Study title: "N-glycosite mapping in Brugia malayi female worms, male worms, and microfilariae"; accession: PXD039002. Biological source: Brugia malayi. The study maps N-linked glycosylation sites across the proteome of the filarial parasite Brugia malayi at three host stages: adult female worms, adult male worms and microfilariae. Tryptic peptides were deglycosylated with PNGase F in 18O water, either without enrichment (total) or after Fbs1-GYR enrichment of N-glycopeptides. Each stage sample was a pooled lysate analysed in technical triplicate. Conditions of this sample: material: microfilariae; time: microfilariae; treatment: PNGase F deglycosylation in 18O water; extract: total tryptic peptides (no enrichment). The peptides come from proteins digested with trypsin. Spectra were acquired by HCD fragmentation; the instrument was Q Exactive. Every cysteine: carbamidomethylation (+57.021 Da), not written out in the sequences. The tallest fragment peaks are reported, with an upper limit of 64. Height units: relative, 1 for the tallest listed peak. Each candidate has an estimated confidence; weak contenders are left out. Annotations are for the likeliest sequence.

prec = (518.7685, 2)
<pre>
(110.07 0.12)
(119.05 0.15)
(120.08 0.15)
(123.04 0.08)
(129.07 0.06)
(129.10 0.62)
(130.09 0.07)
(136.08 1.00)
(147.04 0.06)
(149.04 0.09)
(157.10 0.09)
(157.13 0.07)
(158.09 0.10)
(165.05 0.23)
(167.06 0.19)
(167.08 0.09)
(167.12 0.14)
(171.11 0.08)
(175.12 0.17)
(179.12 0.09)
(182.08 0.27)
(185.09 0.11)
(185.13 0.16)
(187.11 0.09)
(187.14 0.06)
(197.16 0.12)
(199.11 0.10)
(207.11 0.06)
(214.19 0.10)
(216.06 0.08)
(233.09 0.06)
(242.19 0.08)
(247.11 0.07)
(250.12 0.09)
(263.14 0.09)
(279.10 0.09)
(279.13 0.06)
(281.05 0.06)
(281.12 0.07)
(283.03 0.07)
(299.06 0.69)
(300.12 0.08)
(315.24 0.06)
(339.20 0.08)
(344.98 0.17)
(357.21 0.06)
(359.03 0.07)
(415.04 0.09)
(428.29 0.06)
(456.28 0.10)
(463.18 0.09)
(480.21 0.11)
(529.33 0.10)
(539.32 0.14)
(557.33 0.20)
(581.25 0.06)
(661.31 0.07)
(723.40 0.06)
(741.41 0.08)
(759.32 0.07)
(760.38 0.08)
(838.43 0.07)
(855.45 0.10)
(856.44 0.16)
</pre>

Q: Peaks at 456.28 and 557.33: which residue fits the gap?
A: The interval measures 101.05 and matches threonine (T), residue mass 101.05.

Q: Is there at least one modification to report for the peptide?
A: No, there is none to report.

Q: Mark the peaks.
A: imm(Y) (136.08), y1 (182.08), a2 (214.19), b2 (242.19), y2-NH3 (279.10), b3-H2O (339.20), b3 (357.21), a4 (428.29), b4 (456.28), y4-NH3 (463.18), y4 (480.21), a5 (529.33), b5-H2O (539.32), b5 (557.33), y5 (581.25), b7-H2O (723.40), b7 (741.41), b8-NH3 (838.43), b8 (855.45)

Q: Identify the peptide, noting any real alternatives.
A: KIDVTPSNY (almost certain)

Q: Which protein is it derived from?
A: p27 (Q17173), residues 7 to 15 (other genes whose proteins hold it: 1).

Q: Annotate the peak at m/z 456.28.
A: mz=456.28; ion=b4; description=the first 4 residues (KIDV), charge 1+

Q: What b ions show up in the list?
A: b2, b3, b4, b5, b7 and b8.